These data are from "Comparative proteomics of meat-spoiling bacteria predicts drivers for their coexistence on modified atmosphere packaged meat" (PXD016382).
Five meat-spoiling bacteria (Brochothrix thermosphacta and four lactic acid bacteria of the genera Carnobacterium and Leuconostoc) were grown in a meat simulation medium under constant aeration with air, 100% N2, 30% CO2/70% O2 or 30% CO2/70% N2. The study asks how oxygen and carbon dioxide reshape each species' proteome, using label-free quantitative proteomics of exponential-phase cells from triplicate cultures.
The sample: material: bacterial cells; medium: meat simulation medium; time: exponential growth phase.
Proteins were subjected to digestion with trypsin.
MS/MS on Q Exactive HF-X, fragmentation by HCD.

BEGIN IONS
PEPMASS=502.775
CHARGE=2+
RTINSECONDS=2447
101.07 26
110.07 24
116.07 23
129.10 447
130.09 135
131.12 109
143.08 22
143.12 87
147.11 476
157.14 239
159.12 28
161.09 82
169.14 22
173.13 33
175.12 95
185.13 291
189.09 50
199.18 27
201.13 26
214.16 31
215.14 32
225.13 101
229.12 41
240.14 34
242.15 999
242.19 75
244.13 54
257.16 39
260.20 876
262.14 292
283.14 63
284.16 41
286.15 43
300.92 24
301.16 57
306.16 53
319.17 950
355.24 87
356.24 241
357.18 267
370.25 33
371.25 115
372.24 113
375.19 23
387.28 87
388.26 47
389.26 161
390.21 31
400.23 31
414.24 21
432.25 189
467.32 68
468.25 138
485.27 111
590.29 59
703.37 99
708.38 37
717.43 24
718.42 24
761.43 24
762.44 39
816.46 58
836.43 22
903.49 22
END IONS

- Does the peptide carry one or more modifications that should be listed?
  No, none to report.

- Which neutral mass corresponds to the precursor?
  That works out to 1003.535 Da: (m/z − 1.00728) × 2.

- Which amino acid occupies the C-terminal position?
  K, that is, lysine.

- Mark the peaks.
  147.11  y1
262.14  y2
590.29  y5
703.37  y6
816.46  y7
903.49  y8
189.09  b2
129.10  y1-H2O
130.09  y1-NH3
244.13  y2-H2O
284.16  b3-H2O
161.09  a2

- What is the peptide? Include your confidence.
  TSLLNDVDK - confident, 99%

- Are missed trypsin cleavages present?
  No missed sites.

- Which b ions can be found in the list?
  b2.

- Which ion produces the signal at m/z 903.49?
  m/z 903.49 is identified as y8, representing the last 8 residues (SLLNDVDK), charge 1+.

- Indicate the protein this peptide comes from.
  DUF853 domain-containing protein (CNY62_00580, A0A291BUX7, Brochothrix thermosphacta), residues 152 to 160 (shared; other genes: 1).